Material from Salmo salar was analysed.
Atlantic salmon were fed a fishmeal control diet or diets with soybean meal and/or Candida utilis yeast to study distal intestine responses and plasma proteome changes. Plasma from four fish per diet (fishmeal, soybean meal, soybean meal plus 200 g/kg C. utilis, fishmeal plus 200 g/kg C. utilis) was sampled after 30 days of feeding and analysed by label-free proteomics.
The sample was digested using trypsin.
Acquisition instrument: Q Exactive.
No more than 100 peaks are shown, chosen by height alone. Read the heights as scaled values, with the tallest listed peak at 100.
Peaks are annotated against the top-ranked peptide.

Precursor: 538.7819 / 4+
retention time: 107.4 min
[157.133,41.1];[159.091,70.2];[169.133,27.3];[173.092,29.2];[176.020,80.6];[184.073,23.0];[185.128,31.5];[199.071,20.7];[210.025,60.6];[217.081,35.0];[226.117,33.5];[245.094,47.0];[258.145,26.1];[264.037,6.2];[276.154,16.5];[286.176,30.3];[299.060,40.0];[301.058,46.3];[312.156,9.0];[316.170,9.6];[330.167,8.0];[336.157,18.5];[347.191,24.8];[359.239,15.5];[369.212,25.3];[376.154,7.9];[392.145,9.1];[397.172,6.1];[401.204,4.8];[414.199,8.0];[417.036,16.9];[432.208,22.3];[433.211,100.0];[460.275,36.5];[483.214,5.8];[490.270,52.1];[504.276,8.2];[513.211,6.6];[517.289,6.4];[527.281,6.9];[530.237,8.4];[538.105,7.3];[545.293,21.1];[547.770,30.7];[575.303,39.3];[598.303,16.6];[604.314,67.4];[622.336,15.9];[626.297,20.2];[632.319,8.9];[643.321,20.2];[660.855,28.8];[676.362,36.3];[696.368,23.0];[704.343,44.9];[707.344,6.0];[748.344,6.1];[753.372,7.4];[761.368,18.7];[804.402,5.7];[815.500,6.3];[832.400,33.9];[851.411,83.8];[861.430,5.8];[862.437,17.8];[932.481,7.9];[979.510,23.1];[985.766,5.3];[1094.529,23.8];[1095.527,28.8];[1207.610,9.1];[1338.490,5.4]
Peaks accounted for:
m/z 276.15: y2 +EK
m/z 347.19: y3 +A
m/z 460.28: y4 +L
m/z 575.30: y5 +D
m/z 704.34: y6 +E
m/z 851.41: y7 +F
m/z 979.51: y8 +K
m/z 1094.53: y9 +D
m/z 547.77: y9++
m/z 1207.61: y10 +L
m/z 604.31: y10++
m/z 660.86: y11++ +I
m/z 696.37: y12++ +A
m/z 804.40: y14++ +SE
m/z 432.21: b4
m/z 545.29: b5 +L
m/z 632.32: b6 +S
m/z 761.37: b7 +E
m/z 832.40: b8 +A
m/z 258.15: y2-H2O
m/z 330.17: y3-NH3
m/z 414.20: b4-H2O
m/z 527.28: b5-H2O
m/z 392.15: int. FED
m/z 401.20: int. LSEA
m/z 504.28: int. LDKF
m/z 1095.53: y9 M+1
Peptide call: SKDTLSEAILDKFEDLAEK - firm
Elemental formula: C94H154N22O35; Precursor mass error: +1.8 ppm; Cleavages seen: 14 of 18; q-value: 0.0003; Source protein: Complement component C8 gamma chain (CO8G, B9EM38); Taxon: Salmo salar; Observed mass: 2151.098 Da; Order not fixed by the main ion series: S1-T4, E18-K19